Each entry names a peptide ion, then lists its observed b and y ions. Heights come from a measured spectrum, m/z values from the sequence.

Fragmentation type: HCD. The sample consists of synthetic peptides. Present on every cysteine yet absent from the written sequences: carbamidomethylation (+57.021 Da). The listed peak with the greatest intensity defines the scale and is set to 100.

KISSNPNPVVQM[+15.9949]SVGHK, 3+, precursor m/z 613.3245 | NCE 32
ion at 147.1128, 37 = y1
ion at 284.1717, 14 = y2
ion at 314.1767, 8 = b6^2
ion at 337.6682, 7 = y6^2
ion at 341.1932, 33 = y3
ion at 371.1981, 38 = b7^2
ion at 401.6974, 5 = y7^2
ion at 419.7245, 20 = b8^2
ion at 440.2616, 7 = y4
ion at 451.2317, 20 = y8^2
ion at 469.2587, 15 = b9^2
ion at 527.2936, 36 = y5
ion at 530.2933, 16 = b5
ion at 549.2922, 20 = y10^2
ion at 654.8401, 11 = y12^2
ion at 674.3290, 50 = y6
ion at 741.3890, 41 = b7
ion at 802.3876, 66 = y7
ion at 838.4418, 13 = b8
ion at 901.4560, 100 = y8
ion at 937.5101, 45 = b9
ion at 1000.5244, 36 = y9
ion at 1036.5786, 12 = b10
ion at 1097.5771, 59 = y10

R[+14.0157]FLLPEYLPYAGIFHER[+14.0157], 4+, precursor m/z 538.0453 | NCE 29
ion at 189.1346, 4 = y1
ion at 301.6559, 3 = y4^2
ion at 318.1772, 2 = y2
ion at 321.2103, 4 = b5^2
ion at 368.5259, 23 = y9^3
ion at 385.7316, 3 = b6^2
ion at 386.7086, 3 = y6^2
ion at 422.2272, 10 = y7^2
ion at 431.2765, 18 = b3
ion at 455.2361, 9 = y3
ion at 467.2633, 2 = b7^2
ion at 503.7589, 10 = y8^2
ion at 535.9402, 9 = y13^3
ion at 544.3606, 48 = b4
ion at 552.2853, 100 = y9^2
ion at 602.3045, 21 = y4
ion at 608.8273, 8 = y10^2
ion at 690.3589, 1 = y11^2
ion at 715.3886, 3 = y5
ion at 770.4559, 53 = b6
ion at 772.4100, 20 = y6
ion at 803.4066, 3 = y13^2
ion at 843.4471, 29 = y7
ion at 933.5193, 36 = b7
ion at 1006.5105, 11 = y8
ion at 1046.6033, 6 = b8
ion at 1103.5632, 12 = y9

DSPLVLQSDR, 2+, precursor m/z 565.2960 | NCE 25
ion at 175.1190, 2 = y1
ion at 203.0663, 3 = b2
ion at 290.1459, 1 = y2
ion at 300.1190, 4 = b3
ion at 377.1779, 6 = y3
ion at 413.2031, 11 = b4
ion at 464.2665, 100 = y8^2
ion at 505.2365, 13 = y4
ion at 507.7826, 2 = y9^2
ion at 512.2715, 9 = b5
ion at 618.3206, 37 = y5
ion at 625.3555, 3 = b6
ion at 717.3890, 23 = y6
ion at 830.4730, 7 = y7
ion at 927.5258, 10 = y8

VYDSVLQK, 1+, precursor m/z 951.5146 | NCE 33
ion at 147.1128, 16 = y1
ion at 263.1390, 32 = b2
ion at 275.1714, 40 = y2
ion at 378.1660, 40 = b3
ion at 388.2554, 100 = y3
ion at 465.1980, 79 = b4
ion at 487.3239, 20 = y4
ion at 564.2664, 41 = b5
ion at 574.3559, 34 = y5
ion at 677.3505, 14 = b6
ion at 689.3828, 19 = y6
ion at 805.4091, 7 = b7
ion at 852.4462, 11 = y7

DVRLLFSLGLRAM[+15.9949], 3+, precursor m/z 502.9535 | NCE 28
ion at 166.0532, 11 = y1
ion at 237.0903, 5 = y2
ion at 282.1521, 4 = y5^2
ion at 338.6942, 8 = y6^2
ion at 393.1915, 7 = y3
ion at 416.2398, 7 = b7^2
ion at 506.2755, 12 = y4
ion at 563.2970, 100 = y5
ion at 597.3719, 17 = b5
ion at 676.3810, 11 = y6
ion at 744.4403, 18 = b6
ion at 763.4131, 15 = y7
ion at 831.4723, 32 = b7
ion at 944.5564, 4 = b8

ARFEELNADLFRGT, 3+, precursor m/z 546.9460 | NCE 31
ion at 120.0655, 5 = y1
ion at 297.1739, 4 = y5^2
ion at 317.1532, 2 = b5^2
ion at 333.1881, 9 = y3
ion at 373.6952, 2 = b6^2
ion at 375.2139, 12 = b3
ion at 430.7167, 3 = b7^2
ion at 466.2352, 9 = b8^2
ion at 480.2565, 61 = y4
ion at 504.2565, 24 = b4
ion at 593.3406, 50 = y5
ion at 633.2991, 100 = b5
ion at 708.3675, 56 = y6
ion at 731.8755, 1 = b12^2
ion at 746.3832, 36 = b6
ion at 779.4046, 29 = y7
ion at 860.4261, 20 = b7
ion at 893.4476, 18 = y8
ion at 931.4632, 2 = b8
ion at 1046.4901, 7 = b9

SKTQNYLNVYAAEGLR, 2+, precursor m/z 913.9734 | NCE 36
ion at 175.1190, 36 = y1
ion at 216.1343, 35 = b2
ion at 317.1819, 8 = b3
ion at 345.2245, 47 = y3
ion at 445.2405, 7 = b4
ion at 545.3042, 22 = y5
ion at 616.3413, 31 = y6
ion at 779.4046, 73 = y7
ion at 878.4730, 47 = y8
ion at 992.5160, 100 = y9
ion at 1105.6000, 90 = y10
ion at 1268.6633, 54 = y11
ion at 1382.7063, 37 = y12
ion at 1510.7649, 8 = y13
ion at 1611.8125, 6 = y14